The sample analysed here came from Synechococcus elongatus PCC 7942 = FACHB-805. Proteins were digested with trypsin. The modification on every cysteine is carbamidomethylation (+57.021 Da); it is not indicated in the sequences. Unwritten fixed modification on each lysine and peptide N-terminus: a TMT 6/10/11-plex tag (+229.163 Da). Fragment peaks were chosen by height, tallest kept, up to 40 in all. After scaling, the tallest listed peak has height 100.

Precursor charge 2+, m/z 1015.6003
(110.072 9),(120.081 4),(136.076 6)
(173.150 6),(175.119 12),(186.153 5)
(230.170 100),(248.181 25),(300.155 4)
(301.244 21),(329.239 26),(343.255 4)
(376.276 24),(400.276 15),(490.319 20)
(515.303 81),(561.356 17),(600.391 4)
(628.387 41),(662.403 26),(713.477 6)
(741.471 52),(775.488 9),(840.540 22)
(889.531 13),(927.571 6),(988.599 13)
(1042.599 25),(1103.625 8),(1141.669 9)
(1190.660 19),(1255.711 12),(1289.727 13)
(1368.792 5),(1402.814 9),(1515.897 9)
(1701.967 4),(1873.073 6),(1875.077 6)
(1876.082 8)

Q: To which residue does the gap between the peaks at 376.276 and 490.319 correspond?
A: The separation is 114.043, consistent with asparagine (N) at residue mass 114.043.

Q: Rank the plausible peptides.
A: {"VADLLVSDVNITANK": "99%"}

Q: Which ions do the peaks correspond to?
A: 230.170 = tag ion, 300.155 = internal-ADL, 301.244 = a1, 329.239 = b1, 376.276 = y1, 400.276 = b2, 490.319 = y2, 515.303 = b3, 561.356 = y3, 600.391 = a4, 628.387 = b4, 662.403 = y4, 713.477 = a5, 741.471 = b5, 775.488 = y5, 840.540 = b6, 889.531 = y6, 927.571 = b7, 988.599 = y7, 1042.599 = b8, 1103.625 = y8, 1141.669 = b9, 1190.660 = y9, 1255.711 = b10, 1289.727 = y10, 1368.792 = b11, 1402.814 = y11, 1515.897 = y12, 1701.967 = y14